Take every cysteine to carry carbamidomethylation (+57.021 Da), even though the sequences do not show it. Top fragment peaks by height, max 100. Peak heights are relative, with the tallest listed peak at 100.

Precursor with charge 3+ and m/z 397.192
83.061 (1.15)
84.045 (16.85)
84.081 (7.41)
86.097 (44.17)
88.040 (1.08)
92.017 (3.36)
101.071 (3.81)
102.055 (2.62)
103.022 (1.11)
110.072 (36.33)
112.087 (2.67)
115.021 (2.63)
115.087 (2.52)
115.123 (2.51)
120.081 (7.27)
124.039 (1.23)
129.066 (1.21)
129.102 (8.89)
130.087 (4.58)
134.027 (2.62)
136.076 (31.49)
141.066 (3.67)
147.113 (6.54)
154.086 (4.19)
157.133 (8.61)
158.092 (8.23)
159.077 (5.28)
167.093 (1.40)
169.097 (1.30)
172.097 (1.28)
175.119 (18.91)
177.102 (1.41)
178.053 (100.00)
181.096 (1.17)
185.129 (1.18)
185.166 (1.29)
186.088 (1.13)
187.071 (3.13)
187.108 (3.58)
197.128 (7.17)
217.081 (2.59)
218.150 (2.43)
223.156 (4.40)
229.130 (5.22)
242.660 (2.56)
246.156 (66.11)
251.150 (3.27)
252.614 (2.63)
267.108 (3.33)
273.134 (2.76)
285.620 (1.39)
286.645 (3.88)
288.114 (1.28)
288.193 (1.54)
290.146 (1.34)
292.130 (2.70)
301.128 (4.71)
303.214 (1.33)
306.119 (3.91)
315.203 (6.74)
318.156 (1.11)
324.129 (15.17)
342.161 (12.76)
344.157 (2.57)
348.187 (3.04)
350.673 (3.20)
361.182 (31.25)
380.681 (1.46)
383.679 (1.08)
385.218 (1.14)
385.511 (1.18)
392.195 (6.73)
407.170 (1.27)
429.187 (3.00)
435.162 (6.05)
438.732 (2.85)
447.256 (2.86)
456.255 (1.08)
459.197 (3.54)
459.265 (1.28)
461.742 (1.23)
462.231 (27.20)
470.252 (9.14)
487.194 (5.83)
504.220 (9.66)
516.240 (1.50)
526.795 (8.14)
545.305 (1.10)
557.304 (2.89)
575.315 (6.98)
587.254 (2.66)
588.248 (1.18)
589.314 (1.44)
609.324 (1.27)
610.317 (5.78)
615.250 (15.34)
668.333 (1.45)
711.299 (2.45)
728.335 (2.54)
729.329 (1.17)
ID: GEHYQLTDAR
Chance of being right: 99%
Modifications: none; Elemental formula: C50H76N16O18; Theoretical neutral mass: 1188.5523 Da; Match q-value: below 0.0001; Protein match: Luciferase-like monooxygenase (RAM_16130, A0A9R0U8F8); Position in protein: 152-161; Stretches of unproven order: G1-E2
Peak labels:
mz,ion
84.045,immonium E-H2O
86.097,immonium L/I
88.040,immonium D
101.071,immonium Q
102.055,immonium E
110.072,immonium H
112.087,immonium R-NH3
136.076,immonium Y
158.092,y1-NH3
159.077,a2
175.119,y1
181.096,y3++
187.071,b2
217.081,int. TD
229.130,y2-NH3
246.156,y2
267.108,int. EH
273.134,int. HY-CO
292.130,int. YQ
301.128,int. HY
306.119,b3-H2O
324.129,b3
344.157,y3-NH3
361.182,y3
429.187,int. HYQ
459.197,a4
462.231,y4
487.194,b4
557.304,y5-H2O
575.315,y5
587.254,a5
615.250,b5
728.335,b6

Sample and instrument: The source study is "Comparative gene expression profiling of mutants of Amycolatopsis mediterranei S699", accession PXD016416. Species: Amycolatopsis mediterranei S699. The sample: material: cells. Digestion enzyme: trypsin. Instrument: Q Exactive.